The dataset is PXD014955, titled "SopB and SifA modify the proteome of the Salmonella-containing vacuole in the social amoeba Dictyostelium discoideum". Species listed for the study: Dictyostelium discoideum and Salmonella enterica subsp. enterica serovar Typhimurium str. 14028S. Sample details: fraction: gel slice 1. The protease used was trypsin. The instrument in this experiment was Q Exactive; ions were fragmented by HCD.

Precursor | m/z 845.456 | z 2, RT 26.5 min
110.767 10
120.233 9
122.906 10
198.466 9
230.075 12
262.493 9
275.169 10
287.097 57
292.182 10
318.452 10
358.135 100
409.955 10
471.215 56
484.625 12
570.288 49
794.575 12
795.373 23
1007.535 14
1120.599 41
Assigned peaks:
- 230.075: b3
- 275.169: y2
- 287.097: b4
- 358.135: b5
- 471.215: b6
- 570.288: b7
- 795.373: y6
- 1007.535: y8
Peptide: [Formyl]-GSGGALVLVIYDEIQK
Match confidence: 90%
Alternatives: none in contention
Modified residues: formylation on the N-terminus; Monoisotopic mass: 1688.8985 Da; Explained intensity: 69%; Bonds covered: 8 of 15; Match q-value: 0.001; Order not fixed by the main ion series: G1-G3, V9-I10, Y11-I14, Q15-K16